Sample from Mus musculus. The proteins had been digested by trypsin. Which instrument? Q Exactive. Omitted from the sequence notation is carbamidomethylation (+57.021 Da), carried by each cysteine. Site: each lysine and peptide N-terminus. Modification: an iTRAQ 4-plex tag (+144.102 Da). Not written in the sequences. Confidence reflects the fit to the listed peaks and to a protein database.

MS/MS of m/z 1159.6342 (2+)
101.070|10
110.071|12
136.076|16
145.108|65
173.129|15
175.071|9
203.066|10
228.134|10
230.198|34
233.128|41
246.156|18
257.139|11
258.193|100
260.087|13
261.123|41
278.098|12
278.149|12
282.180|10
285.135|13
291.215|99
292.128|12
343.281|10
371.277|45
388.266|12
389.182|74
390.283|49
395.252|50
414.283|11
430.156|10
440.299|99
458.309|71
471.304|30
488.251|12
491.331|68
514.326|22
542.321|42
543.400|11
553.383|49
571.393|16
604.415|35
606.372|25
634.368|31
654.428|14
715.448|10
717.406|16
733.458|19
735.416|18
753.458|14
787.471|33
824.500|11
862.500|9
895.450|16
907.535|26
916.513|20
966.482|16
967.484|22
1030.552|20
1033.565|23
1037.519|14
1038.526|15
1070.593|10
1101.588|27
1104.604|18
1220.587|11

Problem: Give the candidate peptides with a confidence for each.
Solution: LISLTDENALAGNEELTVK
Estimated probability: 99%

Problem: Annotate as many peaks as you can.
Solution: intact tag 145.11; a1 230.20; b1 258.19; y1 291.22; a2 343.28; b2 371.28; y2 390.28; internal DENA 430.16; b3-H2O 440.30; b3 458.31; y3 491.33; a4 543.40; b4-H2O 553.38; b4 571.39; y4 604.42; b5-H2O 654.43; y5-H2O 715.45; y5 733.46; b6 787.47; y6 862.50; b7 916.51; b8 1030.55; y8 1033.57; b9 1101.59; y9 1104.60